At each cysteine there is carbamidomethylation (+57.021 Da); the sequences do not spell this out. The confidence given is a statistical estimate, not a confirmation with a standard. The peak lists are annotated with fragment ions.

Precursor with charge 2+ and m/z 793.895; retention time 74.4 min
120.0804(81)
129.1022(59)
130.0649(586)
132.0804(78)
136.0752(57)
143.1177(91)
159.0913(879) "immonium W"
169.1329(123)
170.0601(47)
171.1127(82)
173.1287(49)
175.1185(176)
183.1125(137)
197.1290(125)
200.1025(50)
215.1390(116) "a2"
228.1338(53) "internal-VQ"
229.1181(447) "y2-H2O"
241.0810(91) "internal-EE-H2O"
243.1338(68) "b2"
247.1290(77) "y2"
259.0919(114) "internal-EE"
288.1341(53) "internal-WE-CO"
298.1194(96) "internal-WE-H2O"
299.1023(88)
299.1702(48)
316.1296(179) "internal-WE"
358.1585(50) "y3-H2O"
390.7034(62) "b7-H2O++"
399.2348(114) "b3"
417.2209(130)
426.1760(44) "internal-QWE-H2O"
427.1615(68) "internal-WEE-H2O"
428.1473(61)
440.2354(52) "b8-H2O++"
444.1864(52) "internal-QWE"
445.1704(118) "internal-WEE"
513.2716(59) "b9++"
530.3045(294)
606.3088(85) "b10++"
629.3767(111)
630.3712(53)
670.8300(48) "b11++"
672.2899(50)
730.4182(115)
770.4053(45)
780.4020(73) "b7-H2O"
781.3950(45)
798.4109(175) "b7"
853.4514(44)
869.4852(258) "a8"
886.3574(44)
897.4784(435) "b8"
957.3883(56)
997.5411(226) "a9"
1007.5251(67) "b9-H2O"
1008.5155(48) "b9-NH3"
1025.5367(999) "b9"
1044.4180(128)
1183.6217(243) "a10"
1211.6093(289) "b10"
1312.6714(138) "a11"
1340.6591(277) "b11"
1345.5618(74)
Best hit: EIRPNSTVQWEEV
Confidence in the match: 99%
Chemical formula: C69H107N19O24; Monoisotopic mass: 1585.7736 Da; Intensity explained: 66%; Bond coverage: 7 of 12; Observed mass: 1585.775 Da; Cleavage: one end was not made by the enzyme

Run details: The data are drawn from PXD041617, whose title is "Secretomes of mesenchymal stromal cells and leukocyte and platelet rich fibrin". Species of origin: Homo sapiens. Experimental condition: material: L-PRF conditioned medium; extract: conditioned medium, 3 kDa ultrafiltration. The proteins were cleaved with trypsin. These are HCD spectra acquired on LTQ Orbitrap Elite.